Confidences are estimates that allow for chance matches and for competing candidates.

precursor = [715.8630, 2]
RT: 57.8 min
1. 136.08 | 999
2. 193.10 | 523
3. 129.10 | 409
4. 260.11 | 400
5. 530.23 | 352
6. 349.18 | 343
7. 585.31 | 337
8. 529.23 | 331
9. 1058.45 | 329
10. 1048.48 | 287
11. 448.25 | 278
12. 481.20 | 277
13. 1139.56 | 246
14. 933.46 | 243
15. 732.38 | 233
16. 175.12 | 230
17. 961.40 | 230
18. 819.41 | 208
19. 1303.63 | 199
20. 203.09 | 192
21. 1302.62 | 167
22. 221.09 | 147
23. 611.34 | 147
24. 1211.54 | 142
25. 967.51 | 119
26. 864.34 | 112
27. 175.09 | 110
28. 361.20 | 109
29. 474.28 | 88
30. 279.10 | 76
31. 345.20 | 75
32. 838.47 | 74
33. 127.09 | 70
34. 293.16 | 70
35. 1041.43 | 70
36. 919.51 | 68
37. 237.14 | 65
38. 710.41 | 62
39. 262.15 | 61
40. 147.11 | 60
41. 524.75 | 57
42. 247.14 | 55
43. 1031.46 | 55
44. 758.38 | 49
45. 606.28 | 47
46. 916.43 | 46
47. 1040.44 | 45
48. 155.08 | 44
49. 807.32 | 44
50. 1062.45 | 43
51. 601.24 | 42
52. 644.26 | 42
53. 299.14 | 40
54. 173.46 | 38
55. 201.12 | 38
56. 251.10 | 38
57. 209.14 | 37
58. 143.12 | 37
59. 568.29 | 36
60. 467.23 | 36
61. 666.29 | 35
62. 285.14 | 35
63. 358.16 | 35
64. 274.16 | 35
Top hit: KYGDEQVHIWR, probability 99%
Modifications: none
Formula: C65H95N19O18
Precursor error: +0.8 ppm
Explained intensity: 30%
Bond coverage: 10 of 10
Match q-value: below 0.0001
Source protein: 2,3-bisphosphoglycerate-dependent phosphoglycerate mutase (gpmA, Q8RFG9)
Position in protein: 103-113
Taxon: Fusobacterium nucleatum
Precursor neutral mass: 1429.711 Da
Order not fixed by the main ion series: none
Interpreted peaks:
136.08  imm. Y
175.12  y1
274.16  b2-H2O
349.18  b3
361.20  y2
474.28  y3
611.34  y4
710.41  y5
838.47  y6
967.51  y7
1139.56  y9
1302.62  y10
1303.63  y10 isotope
Probable second peptide in the scan: GYYDNSFHVSSR, charge 2, m/z 716.32; its peaks: b2 221.09, y2 262.15, y4 448.25, y5 585.31, y6 732.38, y7 819.41, y8 933.46, y9 1048.48, y10 1211.54

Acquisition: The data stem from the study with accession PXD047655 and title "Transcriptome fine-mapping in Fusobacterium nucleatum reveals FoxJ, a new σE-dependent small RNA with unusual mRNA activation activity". Biological source: Fusobacterium nucleatum subsp. nucleatum ATCC 23726. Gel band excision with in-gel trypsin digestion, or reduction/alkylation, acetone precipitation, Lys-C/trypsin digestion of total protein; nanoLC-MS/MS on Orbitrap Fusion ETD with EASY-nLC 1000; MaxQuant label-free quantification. The sample: strain: ATCC 23726; material: cells; genome: NZ_CP028109.1. Enzyme used for proteolysis: trypsin. Peptides were fragmented with HCD and the spectra were recorded on Orbitrap Fusion.